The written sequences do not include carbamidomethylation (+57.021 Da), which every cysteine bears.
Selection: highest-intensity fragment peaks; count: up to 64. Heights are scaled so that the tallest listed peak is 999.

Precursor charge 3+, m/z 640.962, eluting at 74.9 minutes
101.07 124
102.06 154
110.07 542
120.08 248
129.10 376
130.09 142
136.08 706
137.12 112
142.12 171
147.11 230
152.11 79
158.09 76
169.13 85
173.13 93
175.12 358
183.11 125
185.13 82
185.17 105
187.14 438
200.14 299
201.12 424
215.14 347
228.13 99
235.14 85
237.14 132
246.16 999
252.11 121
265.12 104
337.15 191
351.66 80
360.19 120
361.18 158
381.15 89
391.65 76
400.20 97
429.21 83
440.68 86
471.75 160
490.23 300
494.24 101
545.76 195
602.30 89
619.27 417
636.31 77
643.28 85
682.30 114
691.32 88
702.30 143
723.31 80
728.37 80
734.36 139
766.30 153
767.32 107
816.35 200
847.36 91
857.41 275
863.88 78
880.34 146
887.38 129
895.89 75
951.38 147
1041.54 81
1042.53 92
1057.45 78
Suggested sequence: LTYVHNELANM(+15.99)EEDAR
Estimated probability: 0.99
Calculated monoisotopic mass: 1919.8683 Da | Share of listed intensity explained: 58% | Bond coverage: 11 of 15 | Taxon: Homo sapiens | Measured neutral mass: 1919.864 Da
Ions assigned:
101.07 124 n/a
102.06 154 imm. E
110.07 542 imm. H
120.08 248 n/a
129.10 376 n/a
130.09 142 n/a
136.08 706 imm. Y
137.12 112 n/a
142.12 171 n/a
147.11 230 n/a
152.11 79 n/a
158.09 76 y1-NH3
169.13 85 n/a
173.13 93 n/a
175.12 358 y1
183.11 125 n/a
185.13 82 int. LA
185.17 105 n/a
187.14 438 a2
200.14 299 n/a
201.12 424 n/a
215.14 347 b2
228.13 99 n/a
235.14 85 n/a
237.14 132 n/a
246.16 999 y2
252.11 121 int. HN
265.12 104 int. TY
337.15 191 n/a
351.66 80 n/a
360.19 120 b3-H2O
361.18 158 y3
381.15 89 int. HNE
391.65 76 n/a
400.20 97 int. YVH
429.21 83 b7^2
440.68 86 y7^2
471.75 160 n/a
490.23 300 y4
494.24 101 int. HNEL
545.76 195 n/a
602.30 89 n/a
619.27 417 y5
636.31 77 n/a
643.28 85 n/a
682.30 114 n/a
691.32 88 n/a
702.30 143 n/a
723.31 80 n/a
728.37 80 b6
734.36 139 n/a
766.30 153 y6
767.32 107 n/a
816.35 200 y7-CH4SO
847.36 91 n/a
857.41 275 b7
863.88 78 n/a
880.34 146 y7
887.38 129 y8-CH4SO
895.89 75 y15-NH3^2
951.38 147 y8
1041.54 81 b9
1042.53 92 b9+i
1057.45 78 n/a

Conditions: The sample comes from Homo sapiens. The sample: material: prostate tissue, FFPE radical prostatectomy; method: Super-SILAC spike-in standard, Q Exactive; extract: whole cell protein extract, FASP digest, SAX fractionation. Enzymatic digestion was performed using trypsin. Acquired with HCD fragmentation.